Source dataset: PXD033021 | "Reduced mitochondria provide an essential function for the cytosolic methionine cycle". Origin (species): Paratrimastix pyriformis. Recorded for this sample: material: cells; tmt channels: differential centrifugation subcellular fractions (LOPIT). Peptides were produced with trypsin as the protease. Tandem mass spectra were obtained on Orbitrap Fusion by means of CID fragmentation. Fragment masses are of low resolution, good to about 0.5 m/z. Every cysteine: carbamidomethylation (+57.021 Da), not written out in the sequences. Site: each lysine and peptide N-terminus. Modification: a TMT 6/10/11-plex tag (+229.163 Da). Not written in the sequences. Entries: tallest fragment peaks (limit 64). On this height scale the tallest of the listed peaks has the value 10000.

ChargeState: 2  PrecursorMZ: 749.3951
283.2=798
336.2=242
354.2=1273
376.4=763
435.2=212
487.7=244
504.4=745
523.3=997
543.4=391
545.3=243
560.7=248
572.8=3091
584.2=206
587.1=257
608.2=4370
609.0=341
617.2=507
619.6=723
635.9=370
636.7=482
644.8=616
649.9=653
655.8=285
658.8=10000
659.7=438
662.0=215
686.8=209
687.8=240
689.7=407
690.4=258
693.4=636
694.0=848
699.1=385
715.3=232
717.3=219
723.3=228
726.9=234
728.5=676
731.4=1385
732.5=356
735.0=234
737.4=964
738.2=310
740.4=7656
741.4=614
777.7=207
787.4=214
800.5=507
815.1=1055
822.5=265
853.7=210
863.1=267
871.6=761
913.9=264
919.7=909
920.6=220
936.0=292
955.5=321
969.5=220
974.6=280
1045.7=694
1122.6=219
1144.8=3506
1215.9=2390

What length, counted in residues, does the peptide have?
The peptide has 12 residues.

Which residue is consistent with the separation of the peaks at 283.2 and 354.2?
The residue matching the gap of 71.0 is alanine (A), residue mass 71.0.

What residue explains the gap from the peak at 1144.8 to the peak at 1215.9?
The gap comes to 71.1. The residue that fits is alanine (A), residue mass 71.0.

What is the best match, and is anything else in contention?
SLIGQMDAVATY (99%)

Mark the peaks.
740.4 is precursor-H2O++, 1144.8 is b9, 1215.9 is b10, 354.2 is y3, 283.2 is y2, 1045.7 is b8, 728.5 is b5, 543.4 is b3, 955.5 is y9, 974.6 is b7, 336.2 is y3-H2O

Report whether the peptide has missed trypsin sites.
Missed cleavages: none.

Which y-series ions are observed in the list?
y2, y3 and y9.

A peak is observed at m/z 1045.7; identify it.
Identity of m/z 1045.7: b8 - the first 8 residues (SLIGQMDA), charge 1+.